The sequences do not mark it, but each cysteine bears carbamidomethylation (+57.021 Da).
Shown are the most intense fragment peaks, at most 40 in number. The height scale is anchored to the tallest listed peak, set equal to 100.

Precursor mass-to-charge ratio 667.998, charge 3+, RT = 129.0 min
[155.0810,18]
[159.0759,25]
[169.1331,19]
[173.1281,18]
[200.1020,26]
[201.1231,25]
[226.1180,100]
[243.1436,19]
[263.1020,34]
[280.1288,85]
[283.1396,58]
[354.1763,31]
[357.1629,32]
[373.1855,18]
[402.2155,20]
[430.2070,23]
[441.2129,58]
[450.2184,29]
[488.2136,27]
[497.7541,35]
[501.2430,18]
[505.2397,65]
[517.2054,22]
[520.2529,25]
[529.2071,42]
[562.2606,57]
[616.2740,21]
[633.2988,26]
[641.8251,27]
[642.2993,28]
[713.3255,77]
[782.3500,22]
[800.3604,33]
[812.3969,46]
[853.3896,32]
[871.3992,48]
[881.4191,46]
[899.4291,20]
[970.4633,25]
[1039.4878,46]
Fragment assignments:
280.13,y2
505.24,y4
562.26,y5
633.30,y6
159.08,b2
800.36,b8
871.40,b9
970.46,b10
263.10,y2-NH3
488.21,y4-NH3
616.27,y6-NH3
782.35,b8-H2O
853.39,b9-H2O
1039.49,b11-H2O
226.12,int(AGP)
283.14,int(GPQ)
354.18,int(QAGP)
373.19,int(PQF)
430.21,int(GPQF)
529.21,int(PVCGD)
Best candidate: SAPVCGDLAVSLAQAGPQFN
Confidence: very likely
Other possibilities: n/a
Modifications: only the fixed ones | Chemical formula: C86H136N24O29S | Calculated monoisotopic mass: 2000.9626 Da | Cleavages seen: 8 of 19 | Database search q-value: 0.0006 | Specificity: one end was not made by the enzyme | Residues whose order the peaks leave open: S1-A2, P3-L8, S11-Q14, P17-Q18, F19-N20

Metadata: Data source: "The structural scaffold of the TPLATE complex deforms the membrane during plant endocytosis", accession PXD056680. The biological source of the sample is Arabidopsis thaliana. Enzyme: trypsin.